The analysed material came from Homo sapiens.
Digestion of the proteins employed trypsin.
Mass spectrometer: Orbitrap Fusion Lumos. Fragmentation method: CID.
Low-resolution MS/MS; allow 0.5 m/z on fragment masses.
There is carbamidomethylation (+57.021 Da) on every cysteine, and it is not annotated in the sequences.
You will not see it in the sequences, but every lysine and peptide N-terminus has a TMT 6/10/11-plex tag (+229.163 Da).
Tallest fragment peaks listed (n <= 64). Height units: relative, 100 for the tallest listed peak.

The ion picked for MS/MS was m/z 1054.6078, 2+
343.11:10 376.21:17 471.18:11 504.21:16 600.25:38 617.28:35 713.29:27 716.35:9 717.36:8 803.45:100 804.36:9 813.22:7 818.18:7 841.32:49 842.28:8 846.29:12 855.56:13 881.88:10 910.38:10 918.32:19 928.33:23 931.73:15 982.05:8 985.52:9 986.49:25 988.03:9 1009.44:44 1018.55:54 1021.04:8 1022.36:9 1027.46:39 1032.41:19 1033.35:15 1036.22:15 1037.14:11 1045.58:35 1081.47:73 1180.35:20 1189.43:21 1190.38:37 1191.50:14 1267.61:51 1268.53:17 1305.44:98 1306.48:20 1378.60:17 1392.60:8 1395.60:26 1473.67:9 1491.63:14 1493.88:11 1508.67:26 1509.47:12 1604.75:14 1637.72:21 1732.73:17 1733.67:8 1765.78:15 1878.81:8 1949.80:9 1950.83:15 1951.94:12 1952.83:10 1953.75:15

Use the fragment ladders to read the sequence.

The precursor is at m/z 1054.6078, its charge is 2+, and its neutral mass is 2107.201 Da.

y series, C-terminal end first, starting from the mass of water plus a proton (19.018):
y1 376.21: +357.19 = K(+229.16)
y2 504.21: +128.00 = Q
y3 617.28: +113.07 = L/I
y4 716.35: +99.07 = V
y5 803.45: +87.10 = S
y6 918.32: +114.87 = D
y7 1081.47: +163.15 = Y
y ion 1267.61: +186.14 = perhaps W, or A + D, or E + G, or S + V (order unknown)
y ion 1395.60: +127.99 = Q
y ion 1508.67: +113.07 = L/I
y ion 1637.72: +129.05 = E
y ion 1765.78: +128.06 = Q
What is left from the last y ion to MH+: 342.43 = L/I with the terminal +229.16

For the b series, read from the N-terminus and start from a proton (1.007):
b1 343.11: +342.10 = L/I with the terminal +229.16
b2 471.18: +128.07 = Q
b3 600.25: +129.07 = E
b4 713.29: +113.04 = L/I
b5 841.32: +128.03 = Q
b6 928.33: +87.01 = S
b7 1027.46: +99.13 = V
b8 1190.38: +162.92 = Y
b9 1305.44: +115.06 = D
b10 1392.60: +87.16 = S
b11 1491.63: +99.03 = V
b12 1604.75: +113.12 = L/I
b13 1732.73: +127.98 = Q
From the end of the b ladder to the whole peptide (MH+, less water): 357.47 = K(+229.16)

The match is the peptide LQELQSVYDSVLQK. Its calculated mass is 2107.193 Da. The masses do not tell L from I, so that choice is not read from the ladders.

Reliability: 0.99
Assigned peaks:
y5: 803.45
b9: 1305.44
y7: 1081.47
y9: 1267.61
b5: 841.32
b7-H2O: 1009.44
b7: 1027.46
b3: 600.25
b8: 1190.38
parent-H2O^2: 1045.58
y3: 617.28
b4: 713.29
y10: 1395.60
y11: 1508.67
b6: 928.33
y12: 1637.72
b9 13C: 1306.48
y6: 918.32
y1: 376.21
y10-NH3: 1378.60
y9 13C: 1268.53
b13: 1732.73
y2: 504.21
y13: 1765.78
b8 13C: 1191.50
b12: 1604.75
b11: 1491.63
y11 13C: 1509.47
b2: 471.18
b1: 343.11
b6-H2O: 910.38
y4: 716.35
b11-H2O: 1473.67
y5 13C: 804.36
b13 13C: 1733.67
b10: 1392.60
b5 13C: 842.28
a5: 813.22